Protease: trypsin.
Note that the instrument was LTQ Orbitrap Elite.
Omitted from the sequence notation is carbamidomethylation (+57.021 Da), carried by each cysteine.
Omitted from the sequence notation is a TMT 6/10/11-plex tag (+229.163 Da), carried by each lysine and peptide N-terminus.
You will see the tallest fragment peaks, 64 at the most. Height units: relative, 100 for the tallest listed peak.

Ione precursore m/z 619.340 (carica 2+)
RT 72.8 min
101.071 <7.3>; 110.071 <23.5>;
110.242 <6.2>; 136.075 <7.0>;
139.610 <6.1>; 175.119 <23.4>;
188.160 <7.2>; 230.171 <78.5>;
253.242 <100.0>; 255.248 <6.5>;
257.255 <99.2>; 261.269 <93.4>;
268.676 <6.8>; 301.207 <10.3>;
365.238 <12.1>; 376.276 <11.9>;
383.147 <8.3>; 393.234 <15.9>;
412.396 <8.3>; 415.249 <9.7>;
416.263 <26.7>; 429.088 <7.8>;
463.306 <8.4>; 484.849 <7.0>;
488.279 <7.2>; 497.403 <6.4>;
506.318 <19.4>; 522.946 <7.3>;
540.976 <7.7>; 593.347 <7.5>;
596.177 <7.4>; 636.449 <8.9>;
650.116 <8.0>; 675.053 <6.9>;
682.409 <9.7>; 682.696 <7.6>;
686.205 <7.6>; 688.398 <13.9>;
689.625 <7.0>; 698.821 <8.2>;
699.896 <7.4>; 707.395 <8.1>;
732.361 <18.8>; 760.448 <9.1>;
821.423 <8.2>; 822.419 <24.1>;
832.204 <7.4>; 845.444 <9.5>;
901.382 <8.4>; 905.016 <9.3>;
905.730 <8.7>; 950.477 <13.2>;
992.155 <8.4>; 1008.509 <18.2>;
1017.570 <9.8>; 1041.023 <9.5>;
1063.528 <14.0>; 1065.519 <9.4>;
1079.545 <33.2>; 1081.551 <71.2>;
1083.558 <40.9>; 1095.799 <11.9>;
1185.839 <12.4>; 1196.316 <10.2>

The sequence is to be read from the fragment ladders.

From precursor m/z 619.340 and charge 2+, the neutral mass comes to 1236.665 Da.

The y-ion series, read from the C-terminus, with a start of 19.018 (water plus a proton):
y1 175.119: +156.101 = R
y3 416.263: +241.144 = possibly L/I + Q (order not shown)
y 732.361: +316.098 = a gap that this step does not resolve
y 845.444: +113.083 = L/I
Mass difference, last y ion to MH+: 392.23 = Y with the terminal +229.16

b ions in order from the N-terminus, measured from a proton (1.007):
b1 393.234: +392.227 = Y with the terminal +229.16
b2 506.318: +113.084 = L/I
b3 593.347: +87.029 = S
b4 707.395: +114.048 = N
b5 822.419: +115.024 = D
b6 950.477: +128.058 = Q
Last b -> MH+ - H2O (whole peptide): 269.19 = possibly L/I + R (order not shown)

Joining the ladders at b 950.477 and y 175.119: 113.08 = L/I

The peptide comes out as YISNDQIR, calculated mass 1236.667 Da. The masses do not tell L from I, so that choice is not read from the ladders.

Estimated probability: 99%
Fragment assignments:
mz,ion
101.071,immonium Q
136.075,immonium Y
175.119,y1+
230.171,tag ion
365.238,a1+
393.234,b1+
416.263,y3+
506.318,b2+
593.347,b3+
707.395,b4+
732.361,y6+
822.419,b5+
845.444,y7+
950.477,b6+